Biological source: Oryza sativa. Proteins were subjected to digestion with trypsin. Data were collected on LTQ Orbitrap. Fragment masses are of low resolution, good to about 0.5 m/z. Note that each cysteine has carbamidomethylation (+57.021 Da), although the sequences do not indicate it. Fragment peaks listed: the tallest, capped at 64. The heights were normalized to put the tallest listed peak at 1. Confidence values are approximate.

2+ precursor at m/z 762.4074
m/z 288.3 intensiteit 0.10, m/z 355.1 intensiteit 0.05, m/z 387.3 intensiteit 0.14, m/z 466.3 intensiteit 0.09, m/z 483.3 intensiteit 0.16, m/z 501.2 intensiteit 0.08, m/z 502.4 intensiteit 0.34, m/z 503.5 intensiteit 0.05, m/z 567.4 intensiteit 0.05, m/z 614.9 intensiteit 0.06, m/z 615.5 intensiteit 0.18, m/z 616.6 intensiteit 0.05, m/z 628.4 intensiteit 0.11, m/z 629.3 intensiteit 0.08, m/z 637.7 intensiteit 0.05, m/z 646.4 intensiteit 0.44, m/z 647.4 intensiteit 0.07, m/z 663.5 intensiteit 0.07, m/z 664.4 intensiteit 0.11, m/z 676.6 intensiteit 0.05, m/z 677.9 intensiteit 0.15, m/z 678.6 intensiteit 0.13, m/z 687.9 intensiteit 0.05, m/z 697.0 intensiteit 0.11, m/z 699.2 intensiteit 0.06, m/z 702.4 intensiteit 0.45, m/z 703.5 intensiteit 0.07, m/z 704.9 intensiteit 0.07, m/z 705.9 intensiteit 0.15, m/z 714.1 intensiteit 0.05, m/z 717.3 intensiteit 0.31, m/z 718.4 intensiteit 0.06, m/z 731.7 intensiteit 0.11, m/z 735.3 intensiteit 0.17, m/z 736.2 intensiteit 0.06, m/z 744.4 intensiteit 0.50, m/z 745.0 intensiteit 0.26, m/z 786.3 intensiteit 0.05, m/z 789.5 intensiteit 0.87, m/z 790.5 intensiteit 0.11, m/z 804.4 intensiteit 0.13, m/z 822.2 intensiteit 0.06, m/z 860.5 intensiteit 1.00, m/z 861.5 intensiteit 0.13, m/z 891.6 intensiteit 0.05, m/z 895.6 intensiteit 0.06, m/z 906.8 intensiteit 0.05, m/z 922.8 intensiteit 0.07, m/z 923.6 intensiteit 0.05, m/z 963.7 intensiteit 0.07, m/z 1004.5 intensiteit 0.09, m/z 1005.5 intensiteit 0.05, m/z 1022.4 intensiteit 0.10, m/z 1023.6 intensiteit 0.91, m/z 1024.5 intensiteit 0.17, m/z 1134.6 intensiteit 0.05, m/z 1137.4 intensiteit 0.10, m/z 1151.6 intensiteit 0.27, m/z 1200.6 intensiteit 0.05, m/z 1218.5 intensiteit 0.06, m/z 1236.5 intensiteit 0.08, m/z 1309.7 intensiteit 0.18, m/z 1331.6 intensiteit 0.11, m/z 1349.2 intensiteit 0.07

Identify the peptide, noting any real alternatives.
1. LTGTQYASSLDVLR 0.99

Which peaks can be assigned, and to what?
y2 = 288.3, y3 = 387.3, y4 = 502.4, y5 = 615.5, y6 = 702.4, y7 = 789.5, y8 = 860.5, y9 = 1023.6, y10 = 1151.6, y12 = 1309.7, y13²⁺ = 705.9, b5 = 501.2, b6 = 664.4, b7 = 735.3, b10 = 1022.4, b11 = 1137.4, b12 = 1236.5, y10-NH3 = 1134.6, y13-H2O²⁺ = 697.0, b4-H2O = 355.1, b5-H2O = 483.3, b8-H2O = 804.4, b10-H2O = 1004.5, b6-H2O or y12-H2O²⁺ = 646.4, y4+i = 503.5, y5+i = 616.6, y6+i = 703.5, b7+i = 736.2, y7+i = 790.5, y8+i = 861.5, y9+i = 1024.5

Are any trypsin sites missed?
It has none.